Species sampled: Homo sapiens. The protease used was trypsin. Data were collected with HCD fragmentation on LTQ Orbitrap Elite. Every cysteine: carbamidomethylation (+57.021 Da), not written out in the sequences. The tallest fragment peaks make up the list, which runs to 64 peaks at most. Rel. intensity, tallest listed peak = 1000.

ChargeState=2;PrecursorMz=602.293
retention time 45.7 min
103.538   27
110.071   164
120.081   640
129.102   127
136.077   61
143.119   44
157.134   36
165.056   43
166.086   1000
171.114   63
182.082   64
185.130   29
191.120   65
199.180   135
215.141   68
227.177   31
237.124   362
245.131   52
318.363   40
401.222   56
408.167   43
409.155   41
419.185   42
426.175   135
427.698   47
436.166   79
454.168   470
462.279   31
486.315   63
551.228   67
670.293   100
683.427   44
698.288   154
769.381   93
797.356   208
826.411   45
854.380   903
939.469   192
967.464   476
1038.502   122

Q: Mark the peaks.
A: 166.086: y1 | 237.124: y2 | 454.168: b4 | 698.288: b6 | 797.356: b7 | 854.380: b8 | 427.698: b8 2+ | 967.464: b9 | 1038.502: b10 | 426.175: a4 | 670.293: a6 | 939.469: a9 | 143.119: int. GL-CO | 157.134: int. LA-CO | 171.114: int. GL | 185.130: int. LA | 245.131: int. PF | 401.222: int. PFVG | 110.071: immonium H | 120.081: immonium F

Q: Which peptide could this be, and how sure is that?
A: DNSHPFVGLAF
Confidence: near certain

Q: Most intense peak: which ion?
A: At m/z 166.086 the ion is y1, which denotes the last residue (F), charge 1+.